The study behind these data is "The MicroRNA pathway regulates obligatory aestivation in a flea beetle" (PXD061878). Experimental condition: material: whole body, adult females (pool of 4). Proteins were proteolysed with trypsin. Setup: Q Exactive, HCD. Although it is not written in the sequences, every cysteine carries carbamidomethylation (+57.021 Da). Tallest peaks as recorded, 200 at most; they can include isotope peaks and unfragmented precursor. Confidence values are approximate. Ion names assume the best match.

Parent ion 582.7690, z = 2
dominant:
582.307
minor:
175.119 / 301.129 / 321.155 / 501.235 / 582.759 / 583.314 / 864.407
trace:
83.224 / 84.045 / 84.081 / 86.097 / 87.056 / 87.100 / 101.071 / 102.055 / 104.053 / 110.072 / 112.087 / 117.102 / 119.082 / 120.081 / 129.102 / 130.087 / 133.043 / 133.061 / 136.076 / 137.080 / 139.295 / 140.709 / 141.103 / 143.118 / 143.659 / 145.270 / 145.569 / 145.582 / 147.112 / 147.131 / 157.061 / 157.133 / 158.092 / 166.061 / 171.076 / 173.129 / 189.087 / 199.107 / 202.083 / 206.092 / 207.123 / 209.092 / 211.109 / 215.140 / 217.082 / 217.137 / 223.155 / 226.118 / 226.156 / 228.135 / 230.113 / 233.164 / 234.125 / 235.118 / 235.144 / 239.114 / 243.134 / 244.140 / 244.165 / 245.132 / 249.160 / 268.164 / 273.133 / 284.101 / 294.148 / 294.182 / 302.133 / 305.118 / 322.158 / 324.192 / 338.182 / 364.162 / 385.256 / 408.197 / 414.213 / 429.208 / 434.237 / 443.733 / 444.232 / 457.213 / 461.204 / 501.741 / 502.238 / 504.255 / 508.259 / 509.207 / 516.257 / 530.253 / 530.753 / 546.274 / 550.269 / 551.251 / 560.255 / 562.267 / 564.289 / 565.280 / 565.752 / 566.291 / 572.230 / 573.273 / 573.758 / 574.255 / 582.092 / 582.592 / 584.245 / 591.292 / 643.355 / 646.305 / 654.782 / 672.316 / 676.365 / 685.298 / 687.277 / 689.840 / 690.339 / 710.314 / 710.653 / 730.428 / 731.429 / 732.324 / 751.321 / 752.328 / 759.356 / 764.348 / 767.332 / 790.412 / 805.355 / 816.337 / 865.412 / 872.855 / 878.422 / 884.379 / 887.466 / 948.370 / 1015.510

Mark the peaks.
y1 at 175.119, b2 at 301.129, y7 at 864.407, y8^2 at 501.235, immonium Y at 136.076, y6 at 751.321, immonium L/I at 86.097, b3 at 414.213, y7 M+1 at 865.412, y8^2 M+1 at 501.741, a2 at 273.133, immonium H at 110.072, y1-NH3 at 158.092, y6 M+1 at 752.328, y5 at 591.292, b2 M+1 at 302.133, p-H2O^2 at 573.758, y4 at 504.255, immonium C(cam) at 133.043, immonium R-NH3 at 112.087, immonium M at 104.053, immonium Y M+1 at 137.080, immonium L/I M+1 at 87.100, y8^2 M+2 at 502.238

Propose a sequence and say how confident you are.
YHLCSPMTR - 0.99